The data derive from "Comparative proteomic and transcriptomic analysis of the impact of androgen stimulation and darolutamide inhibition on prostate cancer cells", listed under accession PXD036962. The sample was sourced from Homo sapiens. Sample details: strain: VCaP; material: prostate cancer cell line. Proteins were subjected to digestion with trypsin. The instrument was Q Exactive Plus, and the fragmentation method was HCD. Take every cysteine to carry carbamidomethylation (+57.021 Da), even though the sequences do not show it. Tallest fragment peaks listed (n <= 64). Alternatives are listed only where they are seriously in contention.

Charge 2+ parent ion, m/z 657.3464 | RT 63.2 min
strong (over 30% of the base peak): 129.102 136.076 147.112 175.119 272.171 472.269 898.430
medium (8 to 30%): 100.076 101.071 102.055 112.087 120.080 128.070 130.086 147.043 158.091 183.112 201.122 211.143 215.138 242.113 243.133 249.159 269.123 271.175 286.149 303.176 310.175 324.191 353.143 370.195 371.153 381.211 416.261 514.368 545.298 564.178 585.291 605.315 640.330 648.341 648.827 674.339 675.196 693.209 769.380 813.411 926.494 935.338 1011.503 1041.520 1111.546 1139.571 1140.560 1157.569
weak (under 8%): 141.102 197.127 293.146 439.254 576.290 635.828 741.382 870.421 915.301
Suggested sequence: [+27.9949]-VNELREELQR [high]
Molecular formula: C54H92N18O20
Monoisotopic mass: 1312.6735 Da
Bond coverage: 8 of 9
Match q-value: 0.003
Protein: Heterogeneous nuclear ribonucleoprotein U-like protein 1 (HNRNPUL1, Q9BUJ2)
Stretches of unproven order: L4-R5
Fragment annotation:
175.119  y1
472.269  y7++
898.430  b7
648.341  prec-H2O++
102.055  Imm-E
416.261  y3
1011.503  b8
1139.571  b9
371.153  b3
648.827  prec-NH3++
674.339  y5
545.298  y4
813.411  y6-NH3
112.087  Imm-R-NH3
286.149  y2-NH3
640.330  b5
158.091  y1-NH3
242.113  b2
128.070  b1
101.071  Imm-Q
769.380  b6
926.494  y7-NH3
353.143  b3-H2O
100.076  a1
585.291  y9-NH3++
215.138  int(EL-CO)
243.133  int(EL)
303.176  y2
741.382  a6